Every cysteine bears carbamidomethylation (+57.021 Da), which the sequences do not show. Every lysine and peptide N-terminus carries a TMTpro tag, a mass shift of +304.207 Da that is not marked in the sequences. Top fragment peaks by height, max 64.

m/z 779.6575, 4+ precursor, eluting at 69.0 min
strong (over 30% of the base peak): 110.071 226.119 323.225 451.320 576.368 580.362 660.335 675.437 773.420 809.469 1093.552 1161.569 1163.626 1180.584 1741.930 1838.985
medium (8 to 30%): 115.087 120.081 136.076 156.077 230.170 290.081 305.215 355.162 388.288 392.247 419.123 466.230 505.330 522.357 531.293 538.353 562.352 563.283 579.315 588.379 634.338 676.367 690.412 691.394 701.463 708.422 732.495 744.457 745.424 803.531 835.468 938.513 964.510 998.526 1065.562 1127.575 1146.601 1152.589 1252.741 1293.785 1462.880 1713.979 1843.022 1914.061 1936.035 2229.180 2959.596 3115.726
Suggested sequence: SLAVCEESPPPPAAEIPQETQEK
Estimated confidence: confident
Mods: only the fixed ones; Formula: C123[13C]14H221N29[15N]4O46S; Bond coverage: 16 of 22; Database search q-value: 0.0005; Taxon: Rattus norvegicus
Matched peaks: 675.437 [b4+], 1163.626 [y7+], 451.320 [y1+], 1180.584 [b8+], 576.368 [b3+], 580.362 [y2+], 1093.552 [b7+], 1741.930 [y13+], 1838.985 [y14+], 809.469 [y4+], 226.119 [int(PQ)], 835.468 [b5+], 964.510 [b6+], 708.422 [y3+], 355.162 [int(PQE)], 938.513 [y5+], 1936.035 [y15+], 563.283 [int(PPPAAE)], 466.230 [int(PPAAE)], 505.330 [b2+], 579.315 [int(PPAAEI)], 1152.589 [a8+], 305.215 [tag ion], 1146.601 [y7-NH3+], 290.081 [int(CE)], 691.394 [y3-NH3+], 1065.562 [a7+], 562.352 [y2-H2O+], 392.247 [b1+], 531.293 [int(PPPPAA)], 419.123 [int(CEE)], 690.412 [y3-H2O+]

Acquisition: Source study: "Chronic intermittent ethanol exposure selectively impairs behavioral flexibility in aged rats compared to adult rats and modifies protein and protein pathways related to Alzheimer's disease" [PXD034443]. The sample originates from Rattus norvegicus. Recorded for this sample: material: hippocampus; time: young adult (8 weeks old at start); tmt mix: ethanol gavage and water gavage rats; fraction: 14. Protease: trypsin. The peptides were measured on Q Exactive HF.